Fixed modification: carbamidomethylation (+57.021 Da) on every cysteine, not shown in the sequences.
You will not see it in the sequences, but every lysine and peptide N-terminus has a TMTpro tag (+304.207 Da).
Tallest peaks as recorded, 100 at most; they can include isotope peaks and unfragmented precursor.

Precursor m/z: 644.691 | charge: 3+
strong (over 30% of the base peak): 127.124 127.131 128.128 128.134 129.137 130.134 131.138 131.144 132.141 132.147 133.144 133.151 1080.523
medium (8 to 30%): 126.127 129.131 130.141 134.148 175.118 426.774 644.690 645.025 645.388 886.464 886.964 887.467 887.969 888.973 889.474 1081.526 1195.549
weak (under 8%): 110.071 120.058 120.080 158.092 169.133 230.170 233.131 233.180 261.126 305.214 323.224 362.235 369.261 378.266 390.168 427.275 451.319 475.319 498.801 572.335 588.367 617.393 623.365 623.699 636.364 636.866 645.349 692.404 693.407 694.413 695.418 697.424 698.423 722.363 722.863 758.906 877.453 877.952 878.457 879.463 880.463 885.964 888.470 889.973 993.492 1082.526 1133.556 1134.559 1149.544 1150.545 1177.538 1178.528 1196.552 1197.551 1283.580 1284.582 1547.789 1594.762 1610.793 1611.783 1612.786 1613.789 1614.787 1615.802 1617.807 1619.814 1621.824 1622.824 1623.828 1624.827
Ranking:
1) KDSGFQMNQLR, 0.99
PTMs: only the fixed ones; Chemical formula: C71[13C]14H140N20[15N]4O24S; Theoretical neutral mass: 1931.0544 Da; Explained intensity: 76%; Bonds covered: 8 of 10; Protein: Serotransferrin (TF, P02787); Protein positions: 122-132; Taxon: Homo sapiens; Precursor neutral mass: 1931.051 Da; Order not shown by the fragments: M7-N8, Q9-L10
Interpreted peaks:
imm(F) 120.080
reporter 126.127
reporter 127.124
reporter 127.131
reporter 128.128
reporter 128.134
reporter 129.131
reporter 129.137
reporter 130.134
reporter 130.141
reporter 131.138
reporter 131.144
reporter 132.141
reporter 132.147
reporter 133.144
reporter 133.151
reporter 134.148
y1-NH3 158.092
y1 175.118
cleaved tag 305.214
b1++ 369.261
b2++ 426.774
b2++ isotope 427.275
b4++ 498.801
b5++ 572.335
b6++ 636.364
b6++ isotope 636.866
precursor+++ 644.690
precursor+++ isotope 645.025
b8++ 758.906
y8 993.492
y9 1080.523
y9 isotope 1081.526
y9 2nd isotope 1082.526
y10-H2O 1177.538
y10-NH3 1178.528
y10 1195.549
y10 isotope 1196.552
y10 2nd isotope 1197.551

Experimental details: The analysed material came from Homo sapiens. Peptides were produced with trypsin as the protease. Instrument and fragmentation method: Orbitrap Exploris 480, HCD.